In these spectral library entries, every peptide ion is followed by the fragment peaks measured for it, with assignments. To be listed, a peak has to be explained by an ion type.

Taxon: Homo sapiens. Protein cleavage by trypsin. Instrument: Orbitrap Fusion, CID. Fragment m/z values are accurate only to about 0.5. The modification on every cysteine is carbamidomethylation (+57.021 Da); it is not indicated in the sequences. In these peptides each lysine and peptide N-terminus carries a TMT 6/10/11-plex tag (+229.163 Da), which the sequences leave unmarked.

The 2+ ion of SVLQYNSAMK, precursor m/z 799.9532
317.18	30	b1
376.26	36	y1
388.25	18	a2
416.24	54	b2
507.33	35	y2
529.30	48	b3
578.27	11	y3
629.44	15	a4
657.35	78	b4
665.34	39	y4
779.50	81	y5
791.13	100	precursor-H2O^2
820.46	28	b5
934.49	24	b6
942.46	68	y6
943.45	13	y6 iso1
1021.48	18	b7
1053.51	27	y7-NH3
1070.55	51	y7
1074.45	11	b8-H2O
1092.51	33	b8
1183.58	75	y8
1223.52	49	b9
1282.66	35	y9
P(correct): 99%

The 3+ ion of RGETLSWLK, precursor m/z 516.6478
286.74	10	b3^2
376.23	82	y1
377.20	25	y1 iso1
393.94	17	b5^2
428.43	13	b6-H2O^2
437.48	30	b6^2
489.28	64	y2
510.97	100	precursor-H2O^3
521.48	8	b7-H2O^2
530.54	50	b7^2
587.08	37	b8^2
675.37	14	y3
762.36	11	y4
P(correct): 99%

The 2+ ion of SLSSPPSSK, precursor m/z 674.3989
289.22	8	a1
376.18	14	y1
412.34	9	b2-H2O
430.24	17	b2
463.29	9	y2
517.25	27	b3
550.21	8	y3
576.35	11	a4
586.33	24	b4-H2O
604.29	67	b4
605.20	9	b4 iso1
647.33	15	y4
665.39	49	precursor-H2O^2
744.45	100	y5
745.55	9	y5 iso1
831.45	26	y6
918.45	26	y7
1031.59	16	y8
P(correct): 99%